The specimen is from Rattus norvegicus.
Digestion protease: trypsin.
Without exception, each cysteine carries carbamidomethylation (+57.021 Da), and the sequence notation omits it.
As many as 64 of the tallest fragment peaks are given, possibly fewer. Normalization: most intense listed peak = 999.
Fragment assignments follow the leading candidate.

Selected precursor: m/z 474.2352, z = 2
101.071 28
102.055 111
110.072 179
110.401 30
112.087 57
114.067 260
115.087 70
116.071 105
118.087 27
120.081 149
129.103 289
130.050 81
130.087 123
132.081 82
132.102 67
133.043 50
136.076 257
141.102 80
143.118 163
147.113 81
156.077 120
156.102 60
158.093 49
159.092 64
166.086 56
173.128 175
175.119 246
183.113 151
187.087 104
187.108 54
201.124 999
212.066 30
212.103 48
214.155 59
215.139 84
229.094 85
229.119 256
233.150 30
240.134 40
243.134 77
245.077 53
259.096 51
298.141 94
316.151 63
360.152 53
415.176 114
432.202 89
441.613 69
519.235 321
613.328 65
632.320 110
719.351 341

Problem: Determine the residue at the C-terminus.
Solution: Residue: arginine (R).

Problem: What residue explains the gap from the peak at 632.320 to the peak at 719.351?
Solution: That is a gap of 87.031, so it matches serine (S) (residue mass 87.032).

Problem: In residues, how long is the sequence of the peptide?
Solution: 8 residues.

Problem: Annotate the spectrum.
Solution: 175.119 = y1, 432.202 = y3, 519.235 = y4, 632.320 = y5, 719.351 = y6, 229.119 = b2, 316.151 = b3, 158.093 = y1-NH3, 415.176 = y3-NH3, 298.141 = b3-H2O, 201.124 = a2, 112.087 = Imm-R-NH3, 133.043 = Imm-C(cam)

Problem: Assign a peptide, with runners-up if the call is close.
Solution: DLSISPCR (99%)